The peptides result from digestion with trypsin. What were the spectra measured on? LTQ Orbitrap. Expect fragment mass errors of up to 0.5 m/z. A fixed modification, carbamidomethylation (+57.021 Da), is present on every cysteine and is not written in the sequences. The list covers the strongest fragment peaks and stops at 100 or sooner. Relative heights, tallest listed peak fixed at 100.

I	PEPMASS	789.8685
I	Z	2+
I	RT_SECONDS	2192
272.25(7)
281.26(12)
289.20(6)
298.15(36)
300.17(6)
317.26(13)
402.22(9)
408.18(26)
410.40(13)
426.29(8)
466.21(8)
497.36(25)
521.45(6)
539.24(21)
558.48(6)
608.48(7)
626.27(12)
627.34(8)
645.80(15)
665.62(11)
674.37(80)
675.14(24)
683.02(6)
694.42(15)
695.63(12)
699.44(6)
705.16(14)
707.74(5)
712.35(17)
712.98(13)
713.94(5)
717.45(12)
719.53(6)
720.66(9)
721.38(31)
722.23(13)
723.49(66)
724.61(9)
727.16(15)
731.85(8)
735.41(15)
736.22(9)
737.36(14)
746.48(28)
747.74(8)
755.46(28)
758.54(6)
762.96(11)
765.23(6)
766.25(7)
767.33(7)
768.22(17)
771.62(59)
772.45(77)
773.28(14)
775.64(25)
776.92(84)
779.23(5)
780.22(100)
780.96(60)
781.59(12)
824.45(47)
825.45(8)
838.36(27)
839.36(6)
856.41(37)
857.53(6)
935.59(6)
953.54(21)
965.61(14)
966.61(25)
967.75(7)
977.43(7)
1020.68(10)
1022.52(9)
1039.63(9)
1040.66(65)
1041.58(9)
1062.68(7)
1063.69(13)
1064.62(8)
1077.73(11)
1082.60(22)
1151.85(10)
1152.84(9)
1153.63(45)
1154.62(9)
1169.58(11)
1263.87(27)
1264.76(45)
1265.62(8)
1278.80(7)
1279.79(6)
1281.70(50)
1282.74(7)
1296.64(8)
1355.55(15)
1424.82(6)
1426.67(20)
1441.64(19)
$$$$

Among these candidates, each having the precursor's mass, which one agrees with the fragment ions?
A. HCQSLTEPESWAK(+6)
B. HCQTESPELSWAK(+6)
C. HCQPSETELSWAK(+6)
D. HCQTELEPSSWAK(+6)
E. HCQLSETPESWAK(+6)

E - HCQLSETPESWAK(+6).

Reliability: secure, 99%
Fragment matches: 298.15: b2; 408.18: b3-H2O; 410.40: y3; 426.29: b3; 497.36: y4; 539.24: b4; 626.27: b5 or y5; 721.38: y12++; 723.49: y6; 724.61: y6 isotope; 737.36: b6-H2O; 755.46: b6; 780.96: precursor-H2O++; 824.45: y7; 825.45: y7 isotope; 838.36: b7-H2O; 856.41: b7; 857.53: b7 isotope; 953.54: y8; 1022.52: y9-H2O; 1040.66: y9; 1041.58: y9 isotope; 1082.60: b9; 1153.63: y10; 1154.62: y10 isotope; 1169.58: b10; 1281.70: y11; 1282.74: y11 isotope; 1355.55: b11; 1424.82: y12-NH3; 1426.67: b12; 1441.64: y12